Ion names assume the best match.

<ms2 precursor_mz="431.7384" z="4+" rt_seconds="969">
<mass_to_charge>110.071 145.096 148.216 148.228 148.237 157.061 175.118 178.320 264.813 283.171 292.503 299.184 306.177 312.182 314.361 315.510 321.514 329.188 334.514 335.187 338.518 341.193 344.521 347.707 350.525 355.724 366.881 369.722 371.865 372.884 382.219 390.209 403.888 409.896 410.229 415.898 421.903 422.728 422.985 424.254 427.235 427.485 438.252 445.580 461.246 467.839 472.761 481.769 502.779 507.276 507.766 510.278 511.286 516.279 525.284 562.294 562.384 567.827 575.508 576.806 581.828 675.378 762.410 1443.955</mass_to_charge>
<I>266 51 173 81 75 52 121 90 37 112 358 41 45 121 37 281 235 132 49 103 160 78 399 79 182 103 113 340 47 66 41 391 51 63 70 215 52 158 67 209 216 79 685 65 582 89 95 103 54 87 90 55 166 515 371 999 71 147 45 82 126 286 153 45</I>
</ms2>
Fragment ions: 110.07 [immonium H], 175.12 [y1], 292.50 [b7+++], 321.51 [b8+++], 329.19 [y6-H2O++], 350.53 [b9+++], 369.72 [b6++], 390.21 [y3], 421.90 [b11+++], 427.24 [precursor-H2O++++], 427.49 [precursor-NH3++++], 438.25 [b7++], 445.58 [b12+++], 461.25 [y4], 472.76 [b8-H2O++], 481.77 [b8++], 507.28 [b4-NH3], 516.28 [b9-H2O++], 525.28 [b9++], 562.29 [y5], 581.83 [b10++], 675.38 [y6], 762.41 [y7]
Suggested sequence: RRPNTLHSSLTASQR, very strong, 99%
Modified residues: none; Formula: C70H122N28O23; Calculated monoisotopic mass: 1722.9238 Da; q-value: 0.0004; Measured neutral mass: 1722.924 Da; Order not fixed by the main ion series: R1-L6, S13-Q14

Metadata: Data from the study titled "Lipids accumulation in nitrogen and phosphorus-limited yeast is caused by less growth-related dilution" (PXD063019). The study's record names Yarrowia lipolytica and Rhodotorula toruloides. Enzyme: trypsin. Dissociation method: HCD.